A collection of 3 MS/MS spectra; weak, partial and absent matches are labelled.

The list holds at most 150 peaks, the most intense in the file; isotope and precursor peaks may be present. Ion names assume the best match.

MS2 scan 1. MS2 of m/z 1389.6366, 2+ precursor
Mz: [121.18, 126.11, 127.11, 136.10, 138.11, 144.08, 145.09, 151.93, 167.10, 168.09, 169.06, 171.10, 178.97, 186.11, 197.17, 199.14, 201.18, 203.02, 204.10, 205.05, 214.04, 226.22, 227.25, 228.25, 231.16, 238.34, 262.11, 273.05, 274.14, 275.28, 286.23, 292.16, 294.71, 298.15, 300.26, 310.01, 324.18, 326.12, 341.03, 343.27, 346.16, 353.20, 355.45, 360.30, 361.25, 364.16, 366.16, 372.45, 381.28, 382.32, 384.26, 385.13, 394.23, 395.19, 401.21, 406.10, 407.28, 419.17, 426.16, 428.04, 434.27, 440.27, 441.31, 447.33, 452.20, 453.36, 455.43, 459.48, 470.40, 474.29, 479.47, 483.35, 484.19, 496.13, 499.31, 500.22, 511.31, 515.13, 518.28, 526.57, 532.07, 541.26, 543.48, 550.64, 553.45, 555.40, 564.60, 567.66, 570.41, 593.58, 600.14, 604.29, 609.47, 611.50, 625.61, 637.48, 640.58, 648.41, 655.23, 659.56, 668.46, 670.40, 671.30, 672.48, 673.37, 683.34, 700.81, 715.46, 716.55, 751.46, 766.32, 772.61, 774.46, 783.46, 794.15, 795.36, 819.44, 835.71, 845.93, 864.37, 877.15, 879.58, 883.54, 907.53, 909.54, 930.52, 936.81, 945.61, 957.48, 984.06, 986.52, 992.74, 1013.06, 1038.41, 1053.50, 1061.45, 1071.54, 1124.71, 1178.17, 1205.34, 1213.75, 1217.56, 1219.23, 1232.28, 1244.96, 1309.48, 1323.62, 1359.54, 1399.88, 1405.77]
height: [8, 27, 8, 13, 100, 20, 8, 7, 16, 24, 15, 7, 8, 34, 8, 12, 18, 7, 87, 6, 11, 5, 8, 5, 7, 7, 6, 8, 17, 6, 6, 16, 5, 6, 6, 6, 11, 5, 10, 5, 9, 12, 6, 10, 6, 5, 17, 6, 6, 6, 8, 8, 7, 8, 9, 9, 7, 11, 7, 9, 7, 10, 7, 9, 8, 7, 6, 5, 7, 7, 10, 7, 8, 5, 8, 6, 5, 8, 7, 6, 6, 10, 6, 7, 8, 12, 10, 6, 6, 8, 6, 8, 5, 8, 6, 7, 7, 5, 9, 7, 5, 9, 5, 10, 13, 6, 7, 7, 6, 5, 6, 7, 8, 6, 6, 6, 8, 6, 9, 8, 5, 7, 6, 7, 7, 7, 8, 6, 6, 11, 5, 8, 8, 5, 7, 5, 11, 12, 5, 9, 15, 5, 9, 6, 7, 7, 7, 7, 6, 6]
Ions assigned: nothing assigned
Potential peptides: none found
Neutral mass: 2777.259 Da

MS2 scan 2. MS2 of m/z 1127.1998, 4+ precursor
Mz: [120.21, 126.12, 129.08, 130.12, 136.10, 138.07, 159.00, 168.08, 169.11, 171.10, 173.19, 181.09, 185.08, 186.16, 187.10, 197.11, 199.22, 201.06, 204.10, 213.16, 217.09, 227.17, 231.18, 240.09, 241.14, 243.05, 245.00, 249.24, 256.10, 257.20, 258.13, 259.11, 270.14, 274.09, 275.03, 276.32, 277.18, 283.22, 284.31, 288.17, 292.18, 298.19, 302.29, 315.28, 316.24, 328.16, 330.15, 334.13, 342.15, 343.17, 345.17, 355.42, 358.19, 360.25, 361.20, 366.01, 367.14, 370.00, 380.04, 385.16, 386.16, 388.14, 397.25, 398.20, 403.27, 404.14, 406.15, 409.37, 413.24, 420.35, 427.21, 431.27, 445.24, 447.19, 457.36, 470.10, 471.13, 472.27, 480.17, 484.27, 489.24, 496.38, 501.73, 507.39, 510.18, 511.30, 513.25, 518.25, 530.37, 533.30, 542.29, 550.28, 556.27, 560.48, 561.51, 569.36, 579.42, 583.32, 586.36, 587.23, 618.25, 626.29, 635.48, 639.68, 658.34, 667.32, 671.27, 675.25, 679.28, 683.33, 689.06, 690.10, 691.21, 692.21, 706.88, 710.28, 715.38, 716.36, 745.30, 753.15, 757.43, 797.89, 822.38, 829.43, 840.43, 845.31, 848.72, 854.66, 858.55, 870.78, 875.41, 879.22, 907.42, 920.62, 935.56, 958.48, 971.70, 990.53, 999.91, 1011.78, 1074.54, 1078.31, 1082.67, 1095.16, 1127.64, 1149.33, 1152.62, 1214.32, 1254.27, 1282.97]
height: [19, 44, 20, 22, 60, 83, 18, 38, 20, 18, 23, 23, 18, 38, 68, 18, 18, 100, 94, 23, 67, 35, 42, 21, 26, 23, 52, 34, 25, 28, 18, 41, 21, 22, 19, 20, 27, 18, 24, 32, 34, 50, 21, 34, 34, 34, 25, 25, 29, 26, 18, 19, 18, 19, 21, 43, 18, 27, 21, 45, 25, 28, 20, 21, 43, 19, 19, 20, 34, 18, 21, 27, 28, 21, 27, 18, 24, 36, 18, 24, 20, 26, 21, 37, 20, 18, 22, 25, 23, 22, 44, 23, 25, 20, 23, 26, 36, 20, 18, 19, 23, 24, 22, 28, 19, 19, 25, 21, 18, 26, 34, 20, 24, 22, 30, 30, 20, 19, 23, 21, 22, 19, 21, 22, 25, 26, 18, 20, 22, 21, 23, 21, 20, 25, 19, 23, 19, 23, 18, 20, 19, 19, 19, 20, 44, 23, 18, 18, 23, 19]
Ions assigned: nothing assigned
Potential peptides: not identified
Neutral mass: 4504.770 Da

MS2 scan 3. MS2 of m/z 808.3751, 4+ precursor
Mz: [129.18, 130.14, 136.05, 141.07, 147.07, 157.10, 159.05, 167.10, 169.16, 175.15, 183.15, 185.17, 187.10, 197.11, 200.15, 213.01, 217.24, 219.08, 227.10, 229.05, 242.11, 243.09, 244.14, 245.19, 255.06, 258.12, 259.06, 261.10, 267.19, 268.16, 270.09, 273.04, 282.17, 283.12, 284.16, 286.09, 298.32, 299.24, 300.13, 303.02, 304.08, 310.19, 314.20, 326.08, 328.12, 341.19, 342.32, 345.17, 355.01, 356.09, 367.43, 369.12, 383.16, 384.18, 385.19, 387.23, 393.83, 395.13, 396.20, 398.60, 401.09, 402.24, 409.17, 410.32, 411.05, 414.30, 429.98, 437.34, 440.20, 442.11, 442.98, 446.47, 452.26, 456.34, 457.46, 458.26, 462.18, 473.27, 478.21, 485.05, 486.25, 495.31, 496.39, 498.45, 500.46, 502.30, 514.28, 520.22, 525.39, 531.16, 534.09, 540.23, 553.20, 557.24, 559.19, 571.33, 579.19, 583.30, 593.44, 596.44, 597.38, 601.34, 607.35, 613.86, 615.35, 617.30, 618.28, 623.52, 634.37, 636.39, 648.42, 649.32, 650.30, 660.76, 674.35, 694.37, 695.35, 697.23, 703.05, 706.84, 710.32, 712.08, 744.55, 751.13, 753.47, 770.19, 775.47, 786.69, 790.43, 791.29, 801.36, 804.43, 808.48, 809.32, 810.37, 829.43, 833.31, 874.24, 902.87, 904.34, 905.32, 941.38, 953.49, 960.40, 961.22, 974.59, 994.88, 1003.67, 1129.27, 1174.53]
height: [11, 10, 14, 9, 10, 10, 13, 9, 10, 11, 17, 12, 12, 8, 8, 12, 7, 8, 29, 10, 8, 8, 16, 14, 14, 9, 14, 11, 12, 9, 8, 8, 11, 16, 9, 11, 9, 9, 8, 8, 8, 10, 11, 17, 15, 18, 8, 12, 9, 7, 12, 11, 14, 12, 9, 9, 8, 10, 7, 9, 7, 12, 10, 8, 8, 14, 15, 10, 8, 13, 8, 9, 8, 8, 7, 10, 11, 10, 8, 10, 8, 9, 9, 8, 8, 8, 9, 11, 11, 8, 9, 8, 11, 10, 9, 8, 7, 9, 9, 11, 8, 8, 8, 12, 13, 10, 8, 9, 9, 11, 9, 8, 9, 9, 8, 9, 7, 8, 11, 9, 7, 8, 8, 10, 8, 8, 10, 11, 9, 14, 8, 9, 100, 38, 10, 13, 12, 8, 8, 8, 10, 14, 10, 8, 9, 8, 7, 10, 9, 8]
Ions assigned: nothing assigned
Potential peptides: none found
Neutral mass: 3229.471 Da

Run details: Derived from Mus musculus. Measurements were performed with Orbitrap Fusion Lumos as the instrument. Fragment m/z values are accurate only to about 0.5.